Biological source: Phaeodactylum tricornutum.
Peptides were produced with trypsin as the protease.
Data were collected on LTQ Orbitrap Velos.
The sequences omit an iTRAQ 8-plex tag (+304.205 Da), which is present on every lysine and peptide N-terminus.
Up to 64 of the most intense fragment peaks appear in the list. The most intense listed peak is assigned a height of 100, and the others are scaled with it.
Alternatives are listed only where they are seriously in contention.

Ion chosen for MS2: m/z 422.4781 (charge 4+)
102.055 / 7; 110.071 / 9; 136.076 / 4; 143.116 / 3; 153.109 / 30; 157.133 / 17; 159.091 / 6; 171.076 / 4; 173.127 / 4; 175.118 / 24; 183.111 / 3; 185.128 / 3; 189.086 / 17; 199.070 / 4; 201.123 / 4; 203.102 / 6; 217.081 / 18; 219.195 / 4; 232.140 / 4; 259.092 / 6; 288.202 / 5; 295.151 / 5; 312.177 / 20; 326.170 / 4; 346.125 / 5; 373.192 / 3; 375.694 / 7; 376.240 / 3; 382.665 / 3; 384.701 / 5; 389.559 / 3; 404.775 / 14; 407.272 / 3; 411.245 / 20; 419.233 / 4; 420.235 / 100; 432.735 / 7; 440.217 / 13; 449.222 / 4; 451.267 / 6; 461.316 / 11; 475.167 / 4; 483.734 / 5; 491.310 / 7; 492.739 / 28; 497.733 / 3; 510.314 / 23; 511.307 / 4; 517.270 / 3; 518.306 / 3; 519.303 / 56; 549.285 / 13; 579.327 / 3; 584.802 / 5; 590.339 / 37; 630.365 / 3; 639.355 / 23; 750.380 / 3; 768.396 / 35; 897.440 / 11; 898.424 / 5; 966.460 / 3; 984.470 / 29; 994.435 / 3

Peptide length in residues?
A total of 12 residues.

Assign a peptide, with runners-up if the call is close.
DVALSEEEVVHR
Match probability: 99%

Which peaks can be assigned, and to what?
  102.055 Imm-E
  110.071 Imm-H
  157.133 AL-CO internal
  173.127 LS-CO internal
  175.118 y1
  183.111 LS-H2O internal
  185.128 AL internal
  189.086 SE-CO internal
  199.070 SE-H2O internal
  201.123 LS internal
  217.081 SE internal
  259.092 EE internal
  295.151 y2-NH3
  312.177 y2
  346.125 SEE internal
  375.694 y6-H2O^2
  384.701 y6^2
  411.245 y3
  420.235 b1
  440.217 y7-H2O^2
  449.222 y7^2
  475.167 SEEE internal
  483.734 y8-H2O^2
  491.310 a2
  492.739 y8^2
  510.314 y4
  519.303 b2
  549.285 y9^2
  584.802 y10^2
  590.339 b3
  639.355 y5
  750.380 y6-H2O
  768.396 y6
  897.440 y7
  966.460 y8-H2O
  984.470 y8

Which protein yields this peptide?
Small ribosomal subunit protein uS10 domain-containing protein (PHATRDRAFT_51291, B7GED8), residues 10 to 21.

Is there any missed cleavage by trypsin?
No missed sites.

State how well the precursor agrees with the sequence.
A theoretical m/z of 422.4796 puts the error at -3.4 ppm.